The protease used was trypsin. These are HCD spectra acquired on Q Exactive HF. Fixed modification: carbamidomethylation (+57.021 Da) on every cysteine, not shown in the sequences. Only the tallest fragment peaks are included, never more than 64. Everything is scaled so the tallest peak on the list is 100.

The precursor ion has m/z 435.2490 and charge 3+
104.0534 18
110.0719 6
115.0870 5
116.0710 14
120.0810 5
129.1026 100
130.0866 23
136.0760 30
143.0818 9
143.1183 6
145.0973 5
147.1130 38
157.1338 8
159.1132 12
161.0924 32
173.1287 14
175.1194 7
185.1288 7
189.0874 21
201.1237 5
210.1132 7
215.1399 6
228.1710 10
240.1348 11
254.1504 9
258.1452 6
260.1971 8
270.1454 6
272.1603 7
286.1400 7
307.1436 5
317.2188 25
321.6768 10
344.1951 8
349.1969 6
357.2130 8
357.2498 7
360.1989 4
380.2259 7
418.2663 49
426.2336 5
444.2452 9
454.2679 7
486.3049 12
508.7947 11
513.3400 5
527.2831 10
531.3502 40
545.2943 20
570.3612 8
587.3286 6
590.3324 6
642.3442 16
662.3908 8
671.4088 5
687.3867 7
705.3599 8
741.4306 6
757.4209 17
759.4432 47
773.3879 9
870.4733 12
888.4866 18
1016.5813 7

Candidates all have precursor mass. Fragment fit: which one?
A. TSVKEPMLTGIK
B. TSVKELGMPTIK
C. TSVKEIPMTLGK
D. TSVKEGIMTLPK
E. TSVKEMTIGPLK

Best fit: A
Compare the matched b and y ions: 17 for A, 9 for B, 11 for C, 9 for D and 10 for E.

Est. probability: 0.99
Fragment ions: 104.0534 M immonium; 129.1026 y1-H2O; 130.0866 y1-NH3; 147.1130 y1; 159.1132 y3^2; 161.0924 a2; 189.0874 b2; 201.1237 y4-NH3^2; 215.1399 int. LT; 228.1710 int. VK; 240.1348 int. KE-H2O; 254.1504 int. LTG-H2O; 258.1452 int. KE; 260.1971 y2; 270.1454 b3-H2O; 272.1603 int. LTG; 317.2188 y3; 321.6768 b6^2; 357.2130 int. VKE; 380.2259 y7^2; 418.2663 y4; 444.2452 int. SVKE; 454.2679 int. VKEP; 508.7947 y9^2; 513.3400 y5-H2O; 527.2831 b5-H2O; 531.3502 y5; 545.2943 b5; 642.3442 b6; 662.3908 y6; 741.4306 y7-H2O; 759.4432 y7; 773.3879 b7; 870.4733 y8-H2O; 888.4866 y8; 1016.5813 y9